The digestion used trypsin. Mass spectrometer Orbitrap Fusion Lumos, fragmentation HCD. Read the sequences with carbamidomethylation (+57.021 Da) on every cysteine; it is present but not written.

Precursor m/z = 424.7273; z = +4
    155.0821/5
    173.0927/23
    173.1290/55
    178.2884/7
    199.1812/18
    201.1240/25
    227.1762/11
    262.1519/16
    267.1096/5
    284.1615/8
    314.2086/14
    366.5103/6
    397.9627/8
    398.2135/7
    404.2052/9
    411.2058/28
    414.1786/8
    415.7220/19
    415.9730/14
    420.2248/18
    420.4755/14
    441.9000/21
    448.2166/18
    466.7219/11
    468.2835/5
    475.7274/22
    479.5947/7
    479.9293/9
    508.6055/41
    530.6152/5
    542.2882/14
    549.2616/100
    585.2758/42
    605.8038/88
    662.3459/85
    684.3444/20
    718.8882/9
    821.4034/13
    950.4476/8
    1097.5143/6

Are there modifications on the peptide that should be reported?
No modifications to list.

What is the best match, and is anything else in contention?
ATSLLLFEHVHGESR
Posterior probability: 0.99
Also possible: nothing close

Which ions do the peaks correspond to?
b2-H2O (155.08); b2 (173.09); internal SL-CO (173.13); internal LL-CO (199.18); internal SL (201.12); internal LL (227.18); y2 (262.15); internal EH (267.11); internal SLL (314.21); y9+++ (366.51); y10+++ (404.21); y7++ (411.21); internal FEH (414.18); parent-H2O++++ (420.22); parent-H2O++++ M+1 (420.48); y11+++ (441.90); y4 (448.22); y8-H2O++ (466.72); b5-H2O (468.28); y8++ (475.73); y12+++ (479.59); y12+++ M+1 (479.93); y13+++ (508.61); y14+++ (542.29); y9++ (549.26); y5 (585.28); y10++ (605.80); y11++ (662.35); y6 (684.34); y12++ (718.89); y7 (821.40); y8 (950.45); y9 (1097.51)

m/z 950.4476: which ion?
For m/z 950.4476, the assignment is y8: the last 8 residues (EHVHGESR), charge 1+.